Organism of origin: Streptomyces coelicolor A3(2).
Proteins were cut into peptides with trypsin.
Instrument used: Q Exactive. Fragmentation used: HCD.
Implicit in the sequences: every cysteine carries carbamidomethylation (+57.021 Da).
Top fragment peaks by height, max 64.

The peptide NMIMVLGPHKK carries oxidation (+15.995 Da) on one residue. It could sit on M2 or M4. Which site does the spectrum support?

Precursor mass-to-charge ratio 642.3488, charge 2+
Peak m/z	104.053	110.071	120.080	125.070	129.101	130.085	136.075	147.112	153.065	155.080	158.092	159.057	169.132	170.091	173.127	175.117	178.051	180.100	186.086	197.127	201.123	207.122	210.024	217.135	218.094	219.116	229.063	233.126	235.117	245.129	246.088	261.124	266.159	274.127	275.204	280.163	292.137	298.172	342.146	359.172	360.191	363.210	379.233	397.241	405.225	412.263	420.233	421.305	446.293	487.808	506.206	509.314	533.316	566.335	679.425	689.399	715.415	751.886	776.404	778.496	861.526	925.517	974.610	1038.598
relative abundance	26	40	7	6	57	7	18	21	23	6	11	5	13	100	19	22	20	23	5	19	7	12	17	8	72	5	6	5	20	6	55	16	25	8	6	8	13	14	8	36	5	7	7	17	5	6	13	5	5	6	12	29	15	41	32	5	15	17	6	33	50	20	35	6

When tested against b2+ at 246.088, b3+ at 359.172 and y8+ at 925.517, the placement at M4 holds and the placement at M2 does not. The modification is placed on M4, which gives NMIM(+15.99)VLGPHKK.

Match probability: 0.99
Assignments: imm. M at 104.053; imm. H at 110.071; y1-H2O+ at 129.101; y1-NH3+ at 130.085; y1+ at 147.112; a2+ at 218.094; b2-NH3+ at 229.063; b2+ at 246.088; y2+ at 275.204; internal-GPH at 292.137; b3-NH3+ at 342.146; b3+ at 359.172; internal-IM(+15.99)V at 360.191; internal-PHK at 363.210; y3+ at 412.263; internal-GPHK at 420.233; b4+ at 506.206; y4+ at 509.314; y5+ at 566.335; y6+ at 679.425; y7+ at 778.496; y8-CH4SO+ at 861.526; y8+ at 925.517; y9-CH4SO+ at 974.610; y9+ at 1038.598